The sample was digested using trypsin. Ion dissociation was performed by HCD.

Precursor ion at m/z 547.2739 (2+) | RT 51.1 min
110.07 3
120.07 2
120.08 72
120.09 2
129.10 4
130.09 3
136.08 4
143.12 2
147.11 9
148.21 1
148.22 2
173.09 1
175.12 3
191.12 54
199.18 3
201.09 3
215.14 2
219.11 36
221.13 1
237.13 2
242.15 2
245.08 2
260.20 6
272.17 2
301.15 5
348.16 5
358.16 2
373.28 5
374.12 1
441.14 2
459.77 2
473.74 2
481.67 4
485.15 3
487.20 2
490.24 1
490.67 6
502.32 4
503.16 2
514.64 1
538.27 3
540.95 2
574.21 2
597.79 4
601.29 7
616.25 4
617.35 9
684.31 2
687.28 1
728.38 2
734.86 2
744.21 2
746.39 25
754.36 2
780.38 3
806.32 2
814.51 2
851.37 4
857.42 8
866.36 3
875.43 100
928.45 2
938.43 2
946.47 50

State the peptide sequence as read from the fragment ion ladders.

The neutral mass of the precursor (m/z 547.2739, 2+) is 1092.533 Da.

The y ladder begins at 19.018 (water plus a proton) and is read from the C-terminus:
y1 147.11: +128.09 = K
y2 260.20: +113.09 = L/I
y3 373.28: +113.08 = L/I
y4 502.32: +129.04 = E
y5 617.35: +115.03 = D
y6 746.39: +129.04 = E
y7 875.43: +129.04 = E
y8 946.47: +71.04 = A
Last y -> MH+ (whole peptide): 147.07 = F

In the b series, reading runs from the N-terminus and begins at a proton (1.007):
b2 219.11: +218.10 = a gap that fits A + F (order open)
b3 348.16: +129.05 = E

The matching sequence is FAEEDELLK, which has a calculated mass of 1092.534 Da. These steps cannot tell L from I.

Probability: 99%
Explained peaks:
120.08,imm(F)
129.10,y1-H2O
130.09,y1-NH3
147.11,y1
173.09,int. AE-CO
191.12,a2
201.09,int. AE
219.11,b2
245.08,int. ED
260.20,y2
348.16,b3
358.16,int. DEL
373.28,y3
374.12,int. EED
473.74,y8++
487.20,int. EDEL
502.32,y4
503.16,int. EEDE
538.27,precursor-H2O++
617.35,y5
728.38,y6-H2O
746.39,y6
857.42,y7-H2O
875.43,y7
946.47,y8